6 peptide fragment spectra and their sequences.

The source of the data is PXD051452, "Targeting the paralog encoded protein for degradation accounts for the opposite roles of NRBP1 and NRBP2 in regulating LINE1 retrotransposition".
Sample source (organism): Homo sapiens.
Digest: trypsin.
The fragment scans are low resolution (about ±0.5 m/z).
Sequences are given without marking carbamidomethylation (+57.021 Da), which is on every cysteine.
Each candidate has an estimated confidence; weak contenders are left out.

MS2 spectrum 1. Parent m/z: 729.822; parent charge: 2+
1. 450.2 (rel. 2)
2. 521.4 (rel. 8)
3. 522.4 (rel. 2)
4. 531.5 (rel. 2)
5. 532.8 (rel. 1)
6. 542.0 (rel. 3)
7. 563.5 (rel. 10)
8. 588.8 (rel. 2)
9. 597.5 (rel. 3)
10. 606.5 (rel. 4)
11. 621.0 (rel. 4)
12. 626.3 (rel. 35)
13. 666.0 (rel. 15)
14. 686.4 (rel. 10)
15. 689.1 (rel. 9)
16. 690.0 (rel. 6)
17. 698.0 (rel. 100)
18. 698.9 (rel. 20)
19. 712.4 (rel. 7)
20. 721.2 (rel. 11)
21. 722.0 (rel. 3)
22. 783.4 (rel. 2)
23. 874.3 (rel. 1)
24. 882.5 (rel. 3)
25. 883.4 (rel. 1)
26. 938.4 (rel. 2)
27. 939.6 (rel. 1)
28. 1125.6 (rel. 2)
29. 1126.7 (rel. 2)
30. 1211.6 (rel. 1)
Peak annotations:
y(4) 521.4
y(7) 882.5
y(9) 1125.6
y(9)²⁺ 563.5
y(10)²⁺ 621.0
b(8) 938.4
y(4) isotope 522.4
y(7) isotope 883.4
y(9) isotope 1126.7
Ranked matches:
1. M[+15.9949]ADNEVM[+15.9949]DAFRK - 90%
Intensity explained: 12% | Bonds covered: 4 of 11 | From protein: Transcriptional adapter 3 (TADA3, O75528) | Neutral mass: 1457.629 Da

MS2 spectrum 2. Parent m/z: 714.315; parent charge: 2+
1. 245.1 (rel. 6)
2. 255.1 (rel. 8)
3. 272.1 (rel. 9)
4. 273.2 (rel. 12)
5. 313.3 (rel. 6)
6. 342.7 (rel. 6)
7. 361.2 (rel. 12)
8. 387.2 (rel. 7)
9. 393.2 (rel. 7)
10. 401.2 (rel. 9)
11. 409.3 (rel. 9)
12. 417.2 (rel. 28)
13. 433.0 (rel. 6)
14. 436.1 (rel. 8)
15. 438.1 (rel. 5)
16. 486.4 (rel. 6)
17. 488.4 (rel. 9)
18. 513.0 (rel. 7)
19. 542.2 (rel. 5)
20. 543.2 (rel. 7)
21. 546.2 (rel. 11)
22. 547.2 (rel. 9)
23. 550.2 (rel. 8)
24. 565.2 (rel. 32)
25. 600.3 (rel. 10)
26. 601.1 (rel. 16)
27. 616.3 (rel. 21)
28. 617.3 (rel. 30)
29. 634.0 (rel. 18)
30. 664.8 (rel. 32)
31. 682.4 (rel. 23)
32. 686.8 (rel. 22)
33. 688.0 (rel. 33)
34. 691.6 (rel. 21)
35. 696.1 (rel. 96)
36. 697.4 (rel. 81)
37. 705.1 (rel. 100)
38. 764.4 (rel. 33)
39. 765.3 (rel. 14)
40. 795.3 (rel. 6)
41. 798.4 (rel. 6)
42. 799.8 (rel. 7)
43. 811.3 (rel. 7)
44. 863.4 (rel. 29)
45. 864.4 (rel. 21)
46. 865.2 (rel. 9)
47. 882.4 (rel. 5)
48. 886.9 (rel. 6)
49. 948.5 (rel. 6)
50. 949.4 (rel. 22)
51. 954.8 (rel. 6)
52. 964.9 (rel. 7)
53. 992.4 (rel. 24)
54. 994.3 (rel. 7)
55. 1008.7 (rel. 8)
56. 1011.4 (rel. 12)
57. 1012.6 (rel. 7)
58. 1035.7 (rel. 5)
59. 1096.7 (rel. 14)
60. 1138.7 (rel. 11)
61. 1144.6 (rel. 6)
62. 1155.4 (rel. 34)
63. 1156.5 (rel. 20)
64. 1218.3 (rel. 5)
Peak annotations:
y(3) 417.2
y(4) 546.2
y(5) 617.3
y(6) 764.4
b(6) 811.3
b(7) 882.4
b(8) 1011.4
y(2)-NH3 272.1
y(5)-NH3 600.3
b(8)-NH3 994.3
precursor-H2O²⁺ 705.1
y(6) isotope 765.3
Ranked matches:
1. DQYEQM[+15.9949]AEKNR - 90%
Intensity explained: 25% | Bonds covered: 4 of 10 | From protein: Keratin, type I cytoskeletal 16 (KRT16, P08779) | Neutral mass: 1426.615 Da

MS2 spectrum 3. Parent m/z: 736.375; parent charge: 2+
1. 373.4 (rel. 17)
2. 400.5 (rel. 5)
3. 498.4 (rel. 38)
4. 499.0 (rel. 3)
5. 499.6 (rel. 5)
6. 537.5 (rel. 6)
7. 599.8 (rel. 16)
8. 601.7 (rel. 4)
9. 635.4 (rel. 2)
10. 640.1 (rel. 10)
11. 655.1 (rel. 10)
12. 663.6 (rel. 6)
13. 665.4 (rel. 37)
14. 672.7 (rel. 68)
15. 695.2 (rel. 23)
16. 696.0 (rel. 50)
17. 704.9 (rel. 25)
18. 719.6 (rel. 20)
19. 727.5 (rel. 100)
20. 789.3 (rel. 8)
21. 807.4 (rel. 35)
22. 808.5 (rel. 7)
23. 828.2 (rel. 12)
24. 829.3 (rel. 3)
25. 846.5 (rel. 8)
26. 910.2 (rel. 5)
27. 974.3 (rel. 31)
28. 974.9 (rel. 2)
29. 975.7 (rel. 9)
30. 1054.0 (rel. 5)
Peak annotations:
y(5) 665.4
y(8) 974.3
b(4) 498.4
b(5) 635.4
b(7) 807.4
b(7)-H2O 789.3
precursor-H2O²⁺ 727.5
b(7) isotope 808.5
Ranked matches:
1. IIRDHGDM[+15.9949]TNRK - 90%
Intensity explained: 45% | Bonds covered: 3 of 11 | From protein: Pre-mRNA-processing-splicing factor 8 (PRPF8, Q6P2Q9) | Neutral mass: 1470.735 Da

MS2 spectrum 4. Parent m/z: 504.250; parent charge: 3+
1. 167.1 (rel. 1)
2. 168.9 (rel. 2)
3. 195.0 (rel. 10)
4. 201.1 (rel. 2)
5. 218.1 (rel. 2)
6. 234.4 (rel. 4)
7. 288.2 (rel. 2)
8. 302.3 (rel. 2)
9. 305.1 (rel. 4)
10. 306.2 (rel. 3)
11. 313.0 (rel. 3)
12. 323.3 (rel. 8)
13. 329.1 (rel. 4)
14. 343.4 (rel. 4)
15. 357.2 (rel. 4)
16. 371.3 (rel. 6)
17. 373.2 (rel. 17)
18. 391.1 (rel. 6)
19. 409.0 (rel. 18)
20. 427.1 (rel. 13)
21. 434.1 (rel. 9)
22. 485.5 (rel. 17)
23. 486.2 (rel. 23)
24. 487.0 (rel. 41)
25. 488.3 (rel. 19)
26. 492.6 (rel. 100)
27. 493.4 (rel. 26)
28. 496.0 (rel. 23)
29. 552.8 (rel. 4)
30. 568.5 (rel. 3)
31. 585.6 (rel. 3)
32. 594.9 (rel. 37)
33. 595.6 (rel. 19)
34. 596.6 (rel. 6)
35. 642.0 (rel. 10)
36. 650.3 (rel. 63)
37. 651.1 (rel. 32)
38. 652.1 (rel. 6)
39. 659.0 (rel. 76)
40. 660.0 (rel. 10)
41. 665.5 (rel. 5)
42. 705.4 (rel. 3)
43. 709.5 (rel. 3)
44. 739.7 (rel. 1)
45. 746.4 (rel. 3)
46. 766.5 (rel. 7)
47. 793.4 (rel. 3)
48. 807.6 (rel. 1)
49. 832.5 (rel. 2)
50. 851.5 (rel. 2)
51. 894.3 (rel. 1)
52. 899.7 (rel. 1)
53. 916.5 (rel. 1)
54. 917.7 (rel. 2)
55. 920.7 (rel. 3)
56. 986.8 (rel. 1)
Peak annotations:
y(4) 488.3
y(6)²⁺ 373.2
y(11)²⁺ 594.9
y(12)²⁺ 659.0
y(13)³⁺ 485.5
b(2) 195.0
b(3) 323.3
b(5) 493.4
b(8) 766.5
Ranked matches:
1. GHQGITGDKEGQQR - 99%
Intensity explained: 32% | Bonds covered: 6 of 13 | From protein: Nonsense-mediated mRNA decay factor SMG7 (SMG7, Q92540) | Neutral mass: 1509.728 Da

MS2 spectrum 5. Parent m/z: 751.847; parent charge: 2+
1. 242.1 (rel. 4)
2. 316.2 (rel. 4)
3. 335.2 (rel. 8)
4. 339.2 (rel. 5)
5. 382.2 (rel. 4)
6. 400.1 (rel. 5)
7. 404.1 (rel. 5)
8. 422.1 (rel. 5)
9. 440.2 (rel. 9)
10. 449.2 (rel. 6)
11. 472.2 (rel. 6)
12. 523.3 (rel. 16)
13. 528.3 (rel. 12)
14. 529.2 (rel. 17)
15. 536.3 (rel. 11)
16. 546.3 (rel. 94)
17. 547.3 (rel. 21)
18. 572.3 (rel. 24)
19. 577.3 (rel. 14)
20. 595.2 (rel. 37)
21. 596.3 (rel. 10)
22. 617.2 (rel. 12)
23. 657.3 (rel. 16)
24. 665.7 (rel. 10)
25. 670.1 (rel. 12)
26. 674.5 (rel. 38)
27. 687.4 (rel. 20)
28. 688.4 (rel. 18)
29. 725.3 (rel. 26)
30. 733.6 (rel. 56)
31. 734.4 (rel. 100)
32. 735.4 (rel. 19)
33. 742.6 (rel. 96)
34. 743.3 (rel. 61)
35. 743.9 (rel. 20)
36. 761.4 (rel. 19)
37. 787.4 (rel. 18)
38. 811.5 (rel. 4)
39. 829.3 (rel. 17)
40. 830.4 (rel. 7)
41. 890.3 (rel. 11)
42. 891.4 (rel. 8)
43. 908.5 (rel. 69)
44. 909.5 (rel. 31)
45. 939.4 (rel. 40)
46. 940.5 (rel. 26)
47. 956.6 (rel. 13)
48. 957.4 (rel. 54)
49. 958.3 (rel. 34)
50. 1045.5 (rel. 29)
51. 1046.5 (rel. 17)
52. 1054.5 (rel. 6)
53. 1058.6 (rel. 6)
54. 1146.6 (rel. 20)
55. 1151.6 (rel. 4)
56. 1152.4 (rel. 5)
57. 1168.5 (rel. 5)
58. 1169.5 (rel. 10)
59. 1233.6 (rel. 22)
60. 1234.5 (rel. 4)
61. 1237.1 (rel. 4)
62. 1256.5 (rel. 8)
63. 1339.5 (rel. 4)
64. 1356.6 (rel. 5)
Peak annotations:
y(4) 595.2
y(5) 742.6
y(6) 829.3
y(7) 957.4
y(8) 1058.6
b(5) 546.3
b(6) 674.5
b(7) 761.4
b(8) 908.5
b(11) 1356.6
y(5)-NH3 725.3
y(6)-H2O 811.5
b(5)-H2O 528.3
b(5)-NH3 529.2
b(6)-NH3 657.3
b(8)-H2O 890.3
b(9)-NH3 1054.5
b(11)-NH3 1339.5
b(5) isotope 547.3
y(4) isotope 596.3
y(6) isotope 830.4
b(8) isotope 909.5
y(7) isotope 958.3
Ranked matches:
1. NDTNTQSFYREK - 99%
Intensity explained: 48% | Bonds covered: 6 of 11 | From protein: F-box only protein 25 (FBXO25, Q8TCJ0) | Neutral mass: 1501.679 Da

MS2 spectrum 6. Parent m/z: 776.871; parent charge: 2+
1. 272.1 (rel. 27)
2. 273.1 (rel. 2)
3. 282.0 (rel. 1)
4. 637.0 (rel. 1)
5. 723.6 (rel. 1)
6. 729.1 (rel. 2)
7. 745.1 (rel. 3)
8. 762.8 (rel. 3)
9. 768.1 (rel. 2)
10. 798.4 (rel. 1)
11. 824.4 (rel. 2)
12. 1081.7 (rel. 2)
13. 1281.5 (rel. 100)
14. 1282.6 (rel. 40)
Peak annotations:
y(7) 824.4
b(8) 729.1
b(3) or y(2) 272.1
y(12) or b(13) 1281.5
Ranked matches:
1. AEAEAEAGSPRPDPR - 90%
Intensity explained: 70% | Bonds covered: 1 of 14 | From protein: Epiplakin (EPPK1, P58107) | Neutral mass: 1551.727 Da